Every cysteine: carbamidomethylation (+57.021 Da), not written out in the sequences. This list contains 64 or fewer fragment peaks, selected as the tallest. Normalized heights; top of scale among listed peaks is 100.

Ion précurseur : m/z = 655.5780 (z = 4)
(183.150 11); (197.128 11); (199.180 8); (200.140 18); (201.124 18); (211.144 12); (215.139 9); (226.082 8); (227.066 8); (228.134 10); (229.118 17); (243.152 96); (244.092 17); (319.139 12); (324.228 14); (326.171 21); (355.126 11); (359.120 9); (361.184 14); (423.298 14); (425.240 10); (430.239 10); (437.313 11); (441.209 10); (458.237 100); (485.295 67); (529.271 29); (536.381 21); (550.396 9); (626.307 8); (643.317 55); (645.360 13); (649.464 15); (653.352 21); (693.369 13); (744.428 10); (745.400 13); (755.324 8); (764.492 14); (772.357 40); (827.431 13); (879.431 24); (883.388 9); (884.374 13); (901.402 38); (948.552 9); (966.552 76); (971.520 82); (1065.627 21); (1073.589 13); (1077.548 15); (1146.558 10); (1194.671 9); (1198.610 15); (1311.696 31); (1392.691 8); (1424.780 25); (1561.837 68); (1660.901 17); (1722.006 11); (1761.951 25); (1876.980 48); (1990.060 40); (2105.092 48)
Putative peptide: AAEDGADLDTVHLLWAAAQADPGRR, probability 0.90
Modifications: none
Calculated monoisotopic mass: 2618.2837 Da
Precursor error: -0.3 ppm
Share of listed intensity explained: 35%
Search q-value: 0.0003
Organism: Streptomyces rimosus
Residues the ladder does not order: A1-A6, W15-D21, P22-R25
Fragment annotation: 243.152 is y4^2+, 244.092 is internal-DGA, 359.120 is internal-DGAD, 485.295 is y4, 653.352 is y6-H2O, 1198.610 is y11, 1311.696 is y12, 1424.780 is y13, 1561.837 is y14, 1660.901 is y15, 1761.951 is y16, 1876.980 is y17, 1990.060 is y18, 2105.092 is y19

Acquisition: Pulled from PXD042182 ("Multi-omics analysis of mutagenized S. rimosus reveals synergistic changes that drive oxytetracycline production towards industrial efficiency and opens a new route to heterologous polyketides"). The origin of the sample is Streptomyces rimosus subsp. rimosus. Sample details: material: cells. The protease used was trypsin. The instrument in this experiment was Q Exactive HF. Where isotope peaks gave a fragment's charge, it was converted to its singly charged m/z.